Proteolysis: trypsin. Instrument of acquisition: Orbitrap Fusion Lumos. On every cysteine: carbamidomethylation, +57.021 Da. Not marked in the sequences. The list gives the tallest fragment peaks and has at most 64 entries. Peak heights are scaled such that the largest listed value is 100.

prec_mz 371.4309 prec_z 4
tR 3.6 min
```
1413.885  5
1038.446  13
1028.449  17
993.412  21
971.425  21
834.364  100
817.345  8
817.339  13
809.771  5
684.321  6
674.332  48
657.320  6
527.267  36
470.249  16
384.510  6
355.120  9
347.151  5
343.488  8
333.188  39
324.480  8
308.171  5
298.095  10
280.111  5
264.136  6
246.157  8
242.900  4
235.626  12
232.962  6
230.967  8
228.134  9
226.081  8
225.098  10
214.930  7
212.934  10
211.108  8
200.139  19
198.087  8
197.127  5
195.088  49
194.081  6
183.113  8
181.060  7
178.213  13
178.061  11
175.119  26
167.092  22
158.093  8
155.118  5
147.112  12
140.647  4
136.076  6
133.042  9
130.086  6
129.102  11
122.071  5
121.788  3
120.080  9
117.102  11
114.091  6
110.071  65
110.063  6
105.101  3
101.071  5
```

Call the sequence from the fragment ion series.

The neutral mass calculated from the precursor m/z 371.4309 and charge 4+ is 1481.694 Da.

The y series goes from the C-terminus, and its starting value is water plus a proton (19.018):
y1 175.119: +156.101 = R
y2 246.157: +71.038 = A
y3 333.188: +87.031 = S
y4 470.249: +137.061 = H
y5 527.267: +57.018 = G
y6 674.332: +147.065 = F
y7 834.364: +160.032 = C(+57.02)
y8 971.425: +137.061 = H
y9 1028.449: +57.024 = G
Interval from the last y ion to the full peptide (MH+): 454.25 = an unassigned stretch

These steps get as far as [gap 454.25]GHCFGHSAR, leaving the gaps open.

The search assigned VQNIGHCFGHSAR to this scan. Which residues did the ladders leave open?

- VQNI: calculated 454.254, observed 454.25
The whole peptide comes to 1481.695 Da, against 1481.694 measured.

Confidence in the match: 99%
Identified fragments:
- y7, 834.364
- immonium H, 110.071
- int(GH), 195.088
- y6, 674.332
- y3, 333.188
- y5, 527.267
- y1, 175.119
- int(GH-CO), 167.092
- y8, 971.425
- a2, 200.139
- y9, 1028.449
- y4, 470.249
- y7-NH3, 817.339
- y4++, 235.626
- int(HS), 225.098
- int(HC), 298.095
- int(GHC), 355.120
- immonium F, 120.080
- immonium C(cam), 133.042
- b2, 228.134
- b2-NH3, 211.108
- y8+++, 324.480
- y9+++, 343.488
- y2, 246.157
- y1-NH3, 158.093
- y5++, 264.136
- int(IGH), 308.171
- immonium Q, 101.071